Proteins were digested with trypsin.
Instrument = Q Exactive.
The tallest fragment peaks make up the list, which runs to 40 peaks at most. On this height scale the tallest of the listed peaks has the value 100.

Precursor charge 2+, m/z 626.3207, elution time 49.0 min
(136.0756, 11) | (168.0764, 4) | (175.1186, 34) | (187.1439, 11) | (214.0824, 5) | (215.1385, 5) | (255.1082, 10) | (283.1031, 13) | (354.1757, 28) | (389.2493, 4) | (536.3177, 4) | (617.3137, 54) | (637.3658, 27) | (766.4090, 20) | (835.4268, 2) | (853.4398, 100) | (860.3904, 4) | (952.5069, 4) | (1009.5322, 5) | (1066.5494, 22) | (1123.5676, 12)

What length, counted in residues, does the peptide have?
Residues: 12.

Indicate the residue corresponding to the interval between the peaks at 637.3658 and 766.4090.
They sit 129.0432 apart, and that matches glutamate (E) (residue mass 129.0426).

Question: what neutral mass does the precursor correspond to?
Take the m/z, subtract 1.00728, multiply what remains by 2, and you get 1250.627 Da.

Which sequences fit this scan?
QGGGVSETFTIR
Match confidence: 99%
Not ruled out: none close

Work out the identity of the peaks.
853.4398 = y7, 617.3137 = p-H2O²⁺, 175.1186 = y1, 637.3658 = y5, 1066.5494 = y10, 766.4090 = y6, 283.1031 = b4-NH3, 1123.5676 = y11, 187.1439 = int TI-CO, 215.1385 = int TI, 1009.5322 = y9, 952.5069 = y8, 536.3177 = y4, 168.0764 = b2-H2O, 389.2493 = y3, 835.4268 = y7-H2O

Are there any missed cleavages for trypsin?
Missed cleavages: none.

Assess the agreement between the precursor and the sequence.
The computed m/z is 626.3200; the error is therefore +1.1 ppm.